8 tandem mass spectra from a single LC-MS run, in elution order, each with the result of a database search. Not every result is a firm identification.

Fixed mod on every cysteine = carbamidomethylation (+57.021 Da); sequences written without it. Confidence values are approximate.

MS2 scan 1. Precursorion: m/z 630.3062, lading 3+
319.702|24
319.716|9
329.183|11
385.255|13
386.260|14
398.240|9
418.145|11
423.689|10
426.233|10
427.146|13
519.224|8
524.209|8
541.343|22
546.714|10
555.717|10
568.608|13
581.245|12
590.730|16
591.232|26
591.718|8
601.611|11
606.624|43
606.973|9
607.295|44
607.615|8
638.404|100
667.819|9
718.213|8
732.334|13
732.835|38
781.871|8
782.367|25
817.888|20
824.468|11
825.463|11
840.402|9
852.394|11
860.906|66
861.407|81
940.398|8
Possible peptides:
1. APSAVECQAEDAPGVPLR, carrying a sodium ion in place of a proton (+21.982 Da) at an undetermined site | 0.40
Assignments:
319.702|24 <y(6)++>
319.716|9 <unknown>
329.183|11 <unknown>
385.255|13 <y(3)>
386.260|14 <unknown>
398.240|9 <a(5)>
418.145|11 <unknown>
423.689|10 <unknown>
426.233|10 <b(5)>
427.146|13 <unknown>
519.224|8 <unknown>
524.209|8 <unknown>
541.343|22 <y(5)>
546.714|10 <unknown>
555.717|10 <unknown>
568.608|13 <unknown>
581.245|12 <unknown>
590.730|16 <unknown>
591.232|26 <unknown>
591.718|8 <unknown>
601.611|11 <unknown>
606.624|43 <y(17)+++>
606.973|9 <unknown>
607.295|44 <unknown>
607.615|8 <unknown>
638.404|100 <y(6)>
667.819|9 <y(12)++>
718.213|8 <unknown>
732.334|13 <y(13)++>
732.835|38 <unknown>
781.871|8 <y(14)++>
782.367|25 <unknown>
817.888|20 <unknown>
824.468|11 <y(8)>
825.463|11 <unknown>
840.402|9 <unknown>
852.394|11 <y(16)-NH3++>
860.906|66 <y(16)++>
861.407|81 <y(16)++ isotope>
940.398|8 <unknown>

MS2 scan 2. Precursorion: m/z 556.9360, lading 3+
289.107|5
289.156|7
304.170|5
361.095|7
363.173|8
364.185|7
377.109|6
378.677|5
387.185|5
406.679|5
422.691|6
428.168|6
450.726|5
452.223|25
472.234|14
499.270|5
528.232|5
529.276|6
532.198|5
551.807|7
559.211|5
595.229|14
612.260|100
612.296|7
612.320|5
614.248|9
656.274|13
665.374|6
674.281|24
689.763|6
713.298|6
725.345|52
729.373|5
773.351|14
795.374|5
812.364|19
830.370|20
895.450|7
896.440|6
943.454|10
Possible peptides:
1. VECSPTVGLICYNR with an M+1 precursor | 0.99
Chemical formula: C70H114N20O23S2
Assignments:
289.107|5 <unknown>
289.156|7 <y(2)>
304.170|5 <unknown>
361.095|7 <unknown>
363.173|8 <y(5)++>
364.185|7 <unknown>
377.109|6 <unknown>
378.677|5 <unknown>
387.185|5 <unknown>
406.679|5 <unknown>
422.691|6 <unknown>
428.168|6 <unknown>
450.726|5 <unknown>
452.223|25 <y(3)>
472.234|14 <unknown>
499.270|5 <unknown>
528.232|5 <unknown>
529.276|6 <unknown>
532.198|5 <unknown>
551.807|7 <unknown>
559.211|5 <unknown>
595.229|14 <y(4)-NH3>
612.260|100 <y(4)>
612.296|7 <unknown>
612.320|5 <unknown>
614.248|9 <unknown>
656.274|13 <b(6)-H2O>
665.374|6 <unknown>
674.281|24 <b(6)>
689.763|6 <unknown>
713.298|6 <unknown>
725.345|52 <y(5)>
729.373|5 <unknown>
773.351|14 <b(7)>
795.374|5 <unknown>
812.364|19 <b(8)-H2O>
830.370|20 <b(8)>
895.450|7 <y(7)>
896.440|6 <unknown>
943.454|10 <b(9)>

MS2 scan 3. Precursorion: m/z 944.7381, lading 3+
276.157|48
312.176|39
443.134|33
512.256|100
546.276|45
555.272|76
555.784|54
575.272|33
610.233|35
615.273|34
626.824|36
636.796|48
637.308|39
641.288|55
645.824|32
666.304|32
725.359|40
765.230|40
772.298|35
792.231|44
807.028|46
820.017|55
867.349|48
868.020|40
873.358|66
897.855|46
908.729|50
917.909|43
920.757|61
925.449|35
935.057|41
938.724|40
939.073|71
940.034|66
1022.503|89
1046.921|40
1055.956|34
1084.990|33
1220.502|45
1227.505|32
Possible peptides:
1. LTYCQGNCGDTASMYSPEANAVEHR with an M+1 precursor | 0.90
Chemical formula: C115H175N35O43S3 | Taxon: Sus scrofa
Assignments:
276.157|48 <unknown>
312.176|39 <y(2)>
443.134|33 <unknown>
512.256|100 <unknown>
546.276|45 <unknown>
555.272|76 <y(10)++>
555.784|54 <unknown>
575.272|33 <unknown>
610.233|35 <unknown>
615.273|34 <unknown>
626.824|36 <unknown>
636.796|48 <y(11)++>
637.308|39 <unknown>
641.288|55 <unknown>
645.824|32 <unknown>
666.304|32 <b(5)>
725.359|40 <y(6)>
765.230|40 <unknown>
772.298|35 <unknown>
792.231|44 <unknown>
807.028|46 <unknown>
820.017|55 <unknown>
867.349|48 <unknown>
868.020|40 <unknown>
873.358|66 <unknown>
897.855|46 <unknown>
908.729|50 <unknown>
917.909|43 <y(17)++>
920.757|61 <unknown>
925.449|35 <y(8)>
935.057|41 <unknown>
938.724|40 <p-NH3+++>
939.073|71 <unknown>
940.034|66 <unknown>
1022.503|89 <y(9)>
1046.921|40 <unknown>
1055.956|34 <unknown>
1084.990|33 <unknown>
1220.502|45 <unknown>
1227.505|32 <y(22)++>

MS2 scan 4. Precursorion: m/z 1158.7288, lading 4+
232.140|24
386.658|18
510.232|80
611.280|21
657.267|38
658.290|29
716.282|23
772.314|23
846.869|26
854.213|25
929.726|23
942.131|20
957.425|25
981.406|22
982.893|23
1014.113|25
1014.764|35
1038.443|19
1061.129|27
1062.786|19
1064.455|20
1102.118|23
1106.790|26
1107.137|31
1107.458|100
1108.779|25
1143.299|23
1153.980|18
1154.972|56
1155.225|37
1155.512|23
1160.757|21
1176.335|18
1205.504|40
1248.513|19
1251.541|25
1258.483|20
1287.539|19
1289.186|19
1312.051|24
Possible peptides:
1. TYRPGSTVPSDENCHSCVCTVSGVQCTYDPDACVCTYDGR with an M+1 precursor | 0.55
Assignments:
232.140|24 <y(2)>
386.658|18 <unknown>
510.232|80 <y(4)>
611.280|21 <y(5)>
657.267|38 <y(11)++>
658.290|29 <unknown>
716.282|23 <unknown>
772.314|23 <unknown>
846.869|26 <unknown>
854.213|25 <unknown>
929.726|23 <unknown>
942.131|20 <unknown>
957.425|25 <unknown>
981.406|22 <unknown>
982.893|23 <unknown>
1014.113|25 <unknown>
1014.764|35 <unknown>
1038.443|19 <unknown>
1061.129|27 <unknown>
1062.786|19 <unknown>
1064.455|20 <unknown>
1102.118|23 <unknown>
1106.790|26 <b(29)+++>
1107.137|31 <unknown>
1107.458|100 <unknown>
1108.779|25 <unknown>
1143.299|23 <unknown>
1153.980|18 <p-H2O++++>
1154.972|56 <b(20)++>
1155.225|37 <unknown>
1155.512|23 <unknown>
1160.757|21 <unknown>
1176.335|18 <unknown>
1205.504|40 <unknown>
1248.513|19 <unknown>
1251.541|25 <unknown>
1258.483|20 <unknown>
1287.539|19 <b(34)+++>
1289.186|19 <unknown>
1312.051|24 <unknown>

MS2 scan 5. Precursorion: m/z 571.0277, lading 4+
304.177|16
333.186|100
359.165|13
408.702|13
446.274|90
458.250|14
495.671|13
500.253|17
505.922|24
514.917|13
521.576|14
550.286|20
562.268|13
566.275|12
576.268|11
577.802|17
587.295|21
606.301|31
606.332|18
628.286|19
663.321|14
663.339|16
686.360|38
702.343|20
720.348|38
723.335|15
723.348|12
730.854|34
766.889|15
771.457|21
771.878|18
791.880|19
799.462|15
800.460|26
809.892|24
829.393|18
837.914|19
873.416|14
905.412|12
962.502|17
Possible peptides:
1. FRPGEVIYHTSDGTGGCISAR with an M+1 precursor | 0.99
Chemical formula: C97H150N30O32S
Assignments:
304.177|16 <b(2)>
333.186|100 <y(3)>
359.165|13 <unknown>
408.702|13 <unknown>
446.274|90 <y(4)>
458.250|14 <b(4)>
495.671|13 <unknown>
500.253|17 <unknown>
505.922|24 <unknown>
514.917|13 <unknown>
521.576|14 <unknown>
550.286|20 <b(9)++>
562.268|13 <unknown>
566.275|12 <p-H2O++++>
576.268|11 <unknown>
577.802|17 <unknown>
587.295|21 <b(5)>
606.301|31 <y(5)>
606.332|18 <unknown>
628.286|19 <unknown>
663.321|14 <y(6)>
663.339|16 <unknown>
686.360|38 <b(6)>
702.343|20 <y(7)-H2O>
720.348|38 <y(7)>
723.335|15 <unknown>
723.348|12 <unknown>
730.854|34 <unknown>
766.889|15 <unknown>
771.457|21 <unknown>
771.878|18 <b(14)-H2O++>
791.880|19 <unknown>
799.462|15 <b(7)>
800.460|26 <b(7) isotope>
809.892|24 <unknown>
829.393|18 <b(16)-NH3++>
837.914|19 <unknown>
873.416|14 <unknown>
905.412|12 <unknown>
962.502|17 <b(8)>

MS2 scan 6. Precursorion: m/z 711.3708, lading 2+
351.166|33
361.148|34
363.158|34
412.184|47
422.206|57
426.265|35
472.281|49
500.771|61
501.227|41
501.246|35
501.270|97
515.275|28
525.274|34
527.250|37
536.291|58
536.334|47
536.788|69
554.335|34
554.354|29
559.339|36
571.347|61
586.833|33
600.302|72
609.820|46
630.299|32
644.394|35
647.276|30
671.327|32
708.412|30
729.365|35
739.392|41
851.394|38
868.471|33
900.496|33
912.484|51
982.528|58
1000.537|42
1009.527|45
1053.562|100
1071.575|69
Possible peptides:
1. TISGLVEGTAAAFAN | 0.85
Chemical formula: C62H100N16O22
Assignments:
351.166|33 <y(3)>
361.148|34 <unknown>
363.158|34 <unknown>
412.184|47 <unknown>
422.206|57 <y(4)>
426.265|35 <unknown>
472.281|49 <b(5)>
500.771|61 <unknown>
501.227|41 <unknown>
501.246|35 <unknown>
501.270|97 <unknown>
515.275|28 <unknown>
525.274|34 <unknown>
527.250|37 <unknown>
536.291|58 <unknown>
536.334|47 <unknown>
536.788|69 <unknown>
554.335|34 <unknown>
554.354|29 <unknown>
559.339|36 <unknown>
571.347|61 <b(6)>
586.833|33 <unknown>
600.302|72 <unknown>
609.820|46 <unknown>
630.299|32 <unknown>
644.394|35 <unknown>
647.276|30 <unknown>
671.327|32 <unknown>
708.412|30 <unknown>
729.365|35 <unknown>
739.392|41 <unknown>
851.394|38 <y(9)>
868.471|33 <unknown>
900.496|33 <unknown>
912.484|51 <unknown>
982.528|58 <b(11)-H2O>
1000.537|42 <b(11)>
1009.527|45 <unknown>
1053.562|100 <b(12)-H2O>
1071.575|69 <b(12)>

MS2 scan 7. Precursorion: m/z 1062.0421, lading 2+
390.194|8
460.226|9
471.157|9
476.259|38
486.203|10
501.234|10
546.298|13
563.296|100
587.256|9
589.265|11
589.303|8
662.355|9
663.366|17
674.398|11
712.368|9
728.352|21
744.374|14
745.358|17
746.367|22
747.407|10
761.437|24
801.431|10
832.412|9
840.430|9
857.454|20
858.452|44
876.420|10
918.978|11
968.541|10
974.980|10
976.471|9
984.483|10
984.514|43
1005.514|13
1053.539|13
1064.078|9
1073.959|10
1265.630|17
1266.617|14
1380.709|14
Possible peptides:
1. GVMTN(+0.98)QIIFNNEVVSPGFR | 0.45
2. GVMTNQIIFNN(+0.98)EVVSPGFR | 0.25
3. GVMTNQ(+0.98)IIFNNEVVSPGFR | 0.10
4. GVMTNQIIFNNEVVSPGFR with an M+1 precursor | 0.05
Taxon: Sus scrofa
Assignments for the leading candidate:
390.194|8 <unknown>
460.226|9 <unknown>
471.157|9 <unknown>
476.259|38 <y(4)>
486.203|10 <b(5)-H2O>
501.234|10 <unknown>
546.298|13 <unknown>
563.296|100 <y(5)>
587.256|9 <unknown>
589.265|11 <unknown>
589.303|8 <unknown>
662.355|9 <y(6)>
663.366|17 <unknown>
674.398|11 <unknown>
712.368|9 <unknown>
728.352|21 <unknown>
744.374|14 <unknown>
745.358|17 <b(7)>
746.367|22 <unknown>
747.407|10 <unknown>
761.437|24 <y(7)>
801.431|10 <y(14)-H2O++>
832.412|9 <unknown>
840.430|9 <b(8)-H2O>
857.454|20 <unknown>
858.452|44 <b(8)>
876.420|10 <unknown>
918.978|11 <unknown>
968.541|10 <unknown>
974.980|10 <y(17)-H2O++>
976.471|9 <unknown>
984.483|10 <unknown>
984.514|43 <unknown>
1005.514|13 <b(9)>
1053.539|13 <p-NH3++>
1064.078|9 <unknown>
1073.959|10 <unknown>
1265.630|17 <y(11)>
1266.617|14 <unknown>
1380.709|14 <unknown>

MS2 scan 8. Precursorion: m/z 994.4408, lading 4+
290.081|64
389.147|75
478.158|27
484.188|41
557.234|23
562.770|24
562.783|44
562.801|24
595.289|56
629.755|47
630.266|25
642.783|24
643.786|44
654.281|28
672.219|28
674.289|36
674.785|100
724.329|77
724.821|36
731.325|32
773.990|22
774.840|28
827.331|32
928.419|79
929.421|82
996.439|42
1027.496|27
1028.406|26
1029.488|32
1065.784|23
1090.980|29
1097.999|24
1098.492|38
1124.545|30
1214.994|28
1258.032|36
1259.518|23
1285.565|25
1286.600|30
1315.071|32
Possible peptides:
1. CEVPGGPQSDTFAISCETQICSTYCPVGFEYQER with an M+2 precursor | 0.65
2. CEVPGGPQ(+0.98)SDTFAISCETQICSTYCPVGFEYQER with an M+1 precursor | 0.20
The 1 Da shift has two readings: isotope or deamidation.
Taxon: Sus scrofa
Assignments for the leading candidate:
290.081|64 <b(2)>
389.147|75 <b(3)>
478.158|27 <internal-SCET>
484.188|41 <unknown>
557.234|23 <unknown>
562.770|24 <y(9)++>
562.783|44 <unknown>
562.801|24 <unknown>
595.289|56 <y(4)>
629.755|47 <unknown>
630.266|25 <unknown>
642.783|24 <y(10)++>
643.786|44 <unknown>
654.281|28 <unknown>
672.219|28 <unknown>
674.289|36 <unknown>
674.785|100 <unknown>
724.329|77 <y(5)>
724.821|36 <unknown>
731.325|32 <unknown>
773.990|22 <unknown>
774.840|28 <y(12)++>
827.331|32 <unknown>
928.419|79 <y(7)>
929.421|82 <y(7) isotope>
996.439|42 <unknown>
1027.496|27 <y(8)>
1028.406|26 <unknown>
1029.488|32 <unknown>
1065.784|23 <unknown>
1090.980|29 <unknown>
1097.999|24 <unknown>
1098.492|38 <unknown>
1124.545|30 <y(9)>
1214.994|28 <unknown>
1258.032|36 <unknown>
1259.518|23 <unknown>
1285.565|25 <unknown>
1286.600|30 <unknown>
1315.071|32 <unknown>

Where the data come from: Species listed for the study: Homo sapiens and Sus scrofa domesticus. Peptides were produced with trypsin as the protease. Mass spectrometer used: Bruker Daltonics timsTOF series.